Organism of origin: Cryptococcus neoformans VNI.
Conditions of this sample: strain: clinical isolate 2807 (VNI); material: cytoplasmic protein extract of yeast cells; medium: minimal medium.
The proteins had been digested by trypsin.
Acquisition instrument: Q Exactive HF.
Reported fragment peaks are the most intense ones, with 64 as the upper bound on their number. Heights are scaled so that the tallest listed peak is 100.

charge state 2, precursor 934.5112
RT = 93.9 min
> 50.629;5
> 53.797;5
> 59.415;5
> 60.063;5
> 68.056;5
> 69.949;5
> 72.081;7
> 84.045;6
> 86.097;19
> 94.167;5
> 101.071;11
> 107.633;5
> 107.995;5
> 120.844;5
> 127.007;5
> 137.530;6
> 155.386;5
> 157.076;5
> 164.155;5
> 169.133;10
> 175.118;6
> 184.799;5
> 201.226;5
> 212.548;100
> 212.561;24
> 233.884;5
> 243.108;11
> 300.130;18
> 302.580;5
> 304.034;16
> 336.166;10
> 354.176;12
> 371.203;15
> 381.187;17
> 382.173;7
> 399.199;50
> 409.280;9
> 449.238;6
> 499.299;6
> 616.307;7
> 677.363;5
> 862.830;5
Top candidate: QNGVPVVIVSSGMTPNIR
Confidence in the match: fairly confident
Modified residues: none
Molecular formula: C80H138N24O25S
Calculated monoisotopic mass: 1866.9986 Da
Mass error: +5.0 ppm
Intensity explained: 40%
Backbone bonds with an ion: 5 of 17
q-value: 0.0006
From protein: Phosphoserine phosphatase (CNAG_07740, J9VQI2)
Location: 107-124
Taxon: Cryptococcus neoformans
Observed mass: 1867.008 Da
Residues whose order the peaks leave open: Q1-N2, P5-T14, P15-I17
Fragment assignments: 72.081 [Imm-V]; 84.045 [Imm-Q-NH3]; 86.097 [Imm-L/I]; 101.071 [a1]; 175.118 [y1]; 243.108 [b2]; 300.130 [b3]; 371.203 [a4]; 381.187 [b4-H2O]; 382.173 [b4-NH3]; 399.199 [b4]; 409.280 [internal PVVI]; 499.299 [y4]; 677.363 [b7-NH3]